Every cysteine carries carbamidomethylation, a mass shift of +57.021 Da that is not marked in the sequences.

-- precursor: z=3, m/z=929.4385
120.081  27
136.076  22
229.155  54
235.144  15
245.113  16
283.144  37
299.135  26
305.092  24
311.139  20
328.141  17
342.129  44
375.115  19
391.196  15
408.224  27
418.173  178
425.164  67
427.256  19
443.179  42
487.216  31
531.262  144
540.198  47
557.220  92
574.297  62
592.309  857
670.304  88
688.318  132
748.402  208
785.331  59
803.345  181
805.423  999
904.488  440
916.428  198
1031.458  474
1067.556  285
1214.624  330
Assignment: SGDDSLLDLDPEDTVFYVGGVPSNFK
Conf.: 90%
Chemical formula: C124H184N28O45
Monoisotopic mass: 2785.2970 Da
Explained intensity: 88%
Backbone bonds with an ion: 12 of 25
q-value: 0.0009
Peak assignments: imm(F) at 120.081, imm(Y) at 136.076, internal FY-CO at 283.144, internal PSN at 299.135, internal FY at 311.139, internal DPE at 342.129, b4 at 375.115, y3-NH3 at 391.196, y3 at 408.224, internal PEDT at 443.179, b6-H2O at 557.220, y5-H2O at 574.297, y5 at 592.309, b7-H2O at 670.304, b7 at 688.318, y7 at 748.402, b8-H2O at 785.331, b8 at 803.345, y8 at 805.423, y9 at 904.488, b9 at 916.428, b10 at 1031.458, y10 at 1067.556, y11 at 1214.624

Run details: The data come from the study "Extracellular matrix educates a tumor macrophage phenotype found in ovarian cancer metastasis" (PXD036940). This sample is of Homo sapiens origin. Experimental condition: clinical group: ovarian cancer metastasis; extract: ECM enrichment, urea solubilization, trypsin digest. Protease used: trypsin. The data come from Q Exactive.